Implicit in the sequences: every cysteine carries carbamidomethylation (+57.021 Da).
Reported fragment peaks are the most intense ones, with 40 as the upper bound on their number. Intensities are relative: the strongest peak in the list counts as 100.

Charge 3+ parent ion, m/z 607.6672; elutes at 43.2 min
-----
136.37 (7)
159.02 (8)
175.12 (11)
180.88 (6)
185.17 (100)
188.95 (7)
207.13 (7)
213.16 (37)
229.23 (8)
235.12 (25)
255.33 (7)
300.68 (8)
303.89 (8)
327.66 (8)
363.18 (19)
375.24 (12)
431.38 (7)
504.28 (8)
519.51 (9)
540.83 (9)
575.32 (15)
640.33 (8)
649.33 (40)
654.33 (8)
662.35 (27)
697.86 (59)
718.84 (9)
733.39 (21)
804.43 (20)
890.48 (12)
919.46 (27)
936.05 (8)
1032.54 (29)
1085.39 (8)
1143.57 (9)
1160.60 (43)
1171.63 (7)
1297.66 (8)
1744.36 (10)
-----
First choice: VLLTPHQLDAASAESLR (prob. 0.99)
Molecular formula: C79H133N23O26
Calculated mass: 1819.9792 Da
Matched intensity: 77%
Bond coverage: 13 of 16
Protein match: Pre-mRNA-splicing regulator female-lethal(2)D (LOC113505526, A0A7E5WU53)
Identified fragments: 185.17 is a2, 697.86 is y13++, 1160.60 is y11, 649.33 is y12++, 213.16 is b2, 1032.54 is y10, 662.35 is y6, 919.46 is y9, 235.12 is internal-PH, 733.39 is y7, 804.43 is y8, 363.18 is internal-PHQ, 575.32 is y5, 375.24 is y3, 175.12 is y1, 1143.57 is y11-NH3, 640.33 is y12-H2O++, 1297.66 is y12, 504.28 is y4, 207.13 is internal-PH-CO

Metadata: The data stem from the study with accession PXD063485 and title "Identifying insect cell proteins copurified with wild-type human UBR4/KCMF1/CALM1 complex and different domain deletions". The specimen is from Trichoplusia ni. Conditions of this sample: strain: High Five cells; material: purified recombinant human UBR4/KCMF1/CALM1 complex with copurified insect proteins; extract: HisTrap affinity and size-exclusion purification. Digestion: trypsin. The fragmentation method was HCD, and the measurements were made on Orbitrap Exploris 480.